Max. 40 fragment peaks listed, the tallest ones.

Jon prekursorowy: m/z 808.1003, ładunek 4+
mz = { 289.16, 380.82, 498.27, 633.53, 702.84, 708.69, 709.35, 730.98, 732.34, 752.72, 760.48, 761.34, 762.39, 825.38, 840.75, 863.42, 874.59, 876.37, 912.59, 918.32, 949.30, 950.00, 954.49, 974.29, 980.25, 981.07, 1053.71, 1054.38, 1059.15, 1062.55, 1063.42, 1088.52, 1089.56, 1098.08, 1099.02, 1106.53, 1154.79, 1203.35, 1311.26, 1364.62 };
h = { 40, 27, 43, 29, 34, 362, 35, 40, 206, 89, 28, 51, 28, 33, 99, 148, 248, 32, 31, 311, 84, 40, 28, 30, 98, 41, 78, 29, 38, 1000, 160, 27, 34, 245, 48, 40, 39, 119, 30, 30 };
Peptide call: FGSWMTDPLAPEGDNRVWYMDGYHN[+0.9840]NR
Estimated confidence: fair, 65%
Other possibilities: FGSWMTDPLAPEGDNRVWYMDGYHNN[+0.9840]R, speculative, 15%; FGSWMTDPLAPEGDN[+0.9840]RVWYMDGYHNNR, speculative, 10%
Same sequence; the site is what is uncertain.
Precursor neutral mass: 3228.372 Da
Interpreted peaks, taking the likeliest candidate: y_2 = 289.16 | y_15^3 = 633.53 | y_17^3 = 708.69 | y_18^3 = 732.34 | b_14^2 = 752.72 | y_6 = 761.34 | y_6 M+1 = 762.39 | b_7 = 825.38 | y_21^3 = 840.75 | y_13^2 = 863.42 | y_22^3 = 874.59 | y_7 = 876.37 | y_23^3 = 918.32 | y_15^2 = 949.30 | y_24^3 = 980.25 | y_17^2 = 1062.55 | b_10-18 = 1088.52 | y_18^2 = 1098.08 | b_10 = 1106.53 | y_19^2 = 1154.79 | y_20^2 or b_11 = 1203.35 | y_22^2 = 1311.26

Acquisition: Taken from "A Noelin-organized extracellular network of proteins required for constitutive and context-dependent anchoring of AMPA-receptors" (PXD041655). The study's record names Mus musculus and Rattus norvegicus. Conditions of this sample: method: Orbitrap Elite, nanoLC-MS/MS, CID top-10, positive; genotype: wild type; treatment: affinity purification with anti-His-tag antibody. The protease used was trypsin. Fragmentation used: CID. The fragment scans are low resolution (about ±0.5 m/z).